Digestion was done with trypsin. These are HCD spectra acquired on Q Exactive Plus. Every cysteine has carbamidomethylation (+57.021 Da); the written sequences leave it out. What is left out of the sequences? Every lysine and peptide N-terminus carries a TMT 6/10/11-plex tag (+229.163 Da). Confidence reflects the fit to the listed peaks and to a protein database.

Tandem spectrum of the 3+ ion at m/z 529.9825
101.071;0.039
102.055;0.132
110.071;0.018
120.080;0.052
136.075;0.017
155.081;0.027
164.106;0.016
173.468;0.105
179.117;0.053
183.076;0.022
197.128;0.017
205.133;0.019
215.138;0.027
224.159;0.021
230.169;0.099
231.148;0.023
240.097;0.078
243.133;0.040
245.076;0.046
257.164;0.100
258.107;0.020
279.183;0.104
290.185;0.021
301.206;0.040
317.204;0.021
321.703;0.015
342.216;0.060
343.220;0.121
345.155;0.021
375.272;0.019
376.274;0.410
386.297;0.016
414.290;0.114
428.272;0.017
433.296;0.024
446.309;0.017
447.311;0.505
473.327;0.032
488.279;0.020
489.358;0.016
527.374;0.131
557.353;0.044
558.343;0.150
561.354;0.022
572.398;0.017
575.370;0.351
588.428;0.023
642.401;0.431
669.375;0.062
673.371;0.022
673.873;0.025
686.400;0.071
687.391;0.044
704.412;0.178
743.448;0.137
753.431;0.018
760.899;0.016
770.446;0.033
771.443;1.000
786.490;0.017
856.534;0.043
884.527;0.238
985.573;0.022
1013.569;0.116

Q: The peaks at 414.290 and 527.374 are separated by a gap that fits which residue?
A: Gap of 113.084 observed, consistent with residue mass 113.084 for leucine or isoleucine (L/I).

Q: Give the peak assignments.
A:
y1+ +K: 376.274
y2+ +A: 447.311
y2++: 224.159
y3+ +Q: 575.370
y4+ +E: 704.412
b1+ +A: 301.206
b2+ +L: 414.290
b3+ +L: 527.374
b4+ +D: 642.401
b5+ +E: 771.443
b6+ +L: 884.527
b7+ +E: 1013.569
y3-NH3+: 558.343
y4-H2O+: 686.400
y4-NH3+: 687.391
b5-H2O+: 753.431
a2+: 386.297
a5+: 743.448
a6+: 856.534
a7+: 985.573
internal EL-CO: 215.138
internal EQ-H2O: 240.097
internal EL: 243.133
internal DE: 245.076
internal EQ: 258.107
Q immonium: 101.071
E immonium: 102.055
tag ion: 230.169

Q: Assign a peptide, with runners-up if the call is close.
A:
- ALLDELEQAK: 0.99